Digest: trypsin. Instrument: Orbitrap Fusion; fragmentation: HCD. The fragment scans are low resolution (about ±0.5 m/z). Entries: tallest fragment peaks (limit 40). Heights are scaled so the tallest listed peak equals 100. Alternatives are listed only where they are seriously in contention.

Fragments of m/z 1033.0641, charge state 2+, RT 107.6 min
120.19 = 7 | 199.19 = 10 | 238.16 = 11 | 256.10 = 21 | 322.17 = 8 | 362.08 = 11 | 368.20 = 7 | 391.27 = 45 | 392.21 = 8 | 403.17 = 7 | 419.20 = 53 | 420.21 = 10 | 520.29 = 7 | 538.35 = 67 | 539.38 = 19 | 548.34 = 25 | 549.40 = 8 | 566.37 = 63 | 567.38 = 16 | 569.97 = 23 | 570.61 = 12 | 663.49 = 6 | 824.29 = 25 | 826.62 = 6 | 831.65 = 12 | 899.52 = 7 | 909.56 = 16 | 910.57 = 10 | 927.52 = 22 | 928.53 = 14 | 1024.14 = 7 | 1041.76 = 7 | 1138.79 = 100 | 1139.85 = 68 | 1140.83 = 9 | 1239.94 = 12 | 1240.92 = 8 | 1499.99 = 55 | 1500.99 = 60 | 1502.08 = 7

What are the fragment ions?
m/z 1138.79: y_10
m/z 1139.85: y_10 13C
m/z 538.35: a_5
m/z 566.37: b_5
m/z 1500.99: y_13 13C
m/z 1499.99: y_13
m/z 419.20: b_4
m/z 391.27: a_4
m/z 824.29: y_14^2+
m/z 548.34: b_5-H2O
m/z 569.97: y_10^2+
m/z 927.52: b_8
m/z 256.10: b_3
m/z 909.56: b_8-H2O
m/z 567.38: b_5 13C
m/z 928.53: b_8 13C
m/z 831.65: y_7
m/z 1239.94: y_11
m/z 238.16: b_3-H2O
m/z 199.19: b_2
m/z 420.21: b_4 13C
m/z 910.57: b_8-H2O 13C
m/z 549.40: b_5-H2O 13C
m/z 1240.92: y_11 13C
m/z 899.52: a_8
m/z 1024.14: parent-H2O^2+
m/z 120.19: immonium F
m/z 1041.76: y_9
m/z 663.49: b_6
m/z 826.62: b_7

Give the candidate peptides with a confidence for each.
1. PTGYFPYTPPLPLLYGLR (99%)

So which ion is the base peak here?
m/z 1138.79 is due to y_10, that is, the last 10 residues (PPLPLLYGLR), charge 1+.

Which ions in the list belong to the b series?
b2, b3, b4, b5, b6, b7 and b8.

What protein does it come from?
Serine--glyoxylate aminotransferase (KEC54_10185, A0AAX3WMZ9), residues 247 to 264; the same sequence is also encoded elsewhere (other genes: 1).